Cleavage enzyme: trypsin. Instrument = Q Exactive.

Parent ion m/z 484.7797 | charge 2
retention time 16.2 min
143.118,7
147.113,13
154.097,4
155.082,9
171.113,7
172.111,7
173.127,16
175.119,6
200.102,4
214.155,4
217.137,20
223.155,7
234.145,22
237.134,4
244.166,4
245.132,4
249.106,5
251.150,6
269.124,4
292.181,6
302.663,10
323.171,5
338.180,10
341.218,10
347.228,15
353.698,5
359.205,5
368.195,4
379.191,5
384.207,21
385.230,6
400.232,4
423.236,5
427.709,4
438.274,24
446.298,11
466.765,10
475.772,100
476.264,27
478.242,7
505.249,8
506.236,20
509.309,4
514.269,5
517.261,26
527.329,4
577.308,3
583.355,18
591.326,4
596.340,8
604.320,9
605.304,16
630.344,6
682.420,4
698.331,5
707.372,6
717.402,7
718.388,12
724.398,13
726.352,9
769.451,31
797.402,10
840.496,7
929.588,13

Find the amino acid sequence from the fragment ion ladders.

For precursor m/z 484.7797 and charge 2+: neutral mass 967.545 Da.

y series, read from the C-terminus, starting from water plus a proton (19.018):
y1 147.113: +128.095 = K
y2 234.145: +87.032 = S
y3 347.228: +113.083 = L/I
y4 446.298: +99.070 = V
y5 583.355: +137.057 = H
y6 682.420: +99.065 = V
y7 769.451: +87.031 = S
y8 840.496: +71.045 = A
Step from the final y ion to the whole peptide (MH+): 128.06 = Q

Peptide: QASVHVLSK | calculated mass: 967.545 Da. Caveat: nothing in these steps tells L from I.

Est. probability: 99%
Explained peaks:
mz,ion
147.113,y1
172.111,a2
200.102,b2
234.145,y2
237.134,internal VH
269.124,b3-H2O
292.181,y5^2
302.663,b6-H2O^2
347.228,y3
359.205,b7-H2O^2
368.195,b4-H2O
385.230,y7^2
423.236,internal SVHV
446.298,y4
475.772,prec-H2O^2
476.264,prec-NH3^2
505.249,b5-H2O
506.236,b5-NH3
583.355,y5
604.320,b6-H2O
605.304,b6-NH3
682.420,y6
717.402,b7-H2O
718.388,b7-NH3
769.451,y7
840.496,y8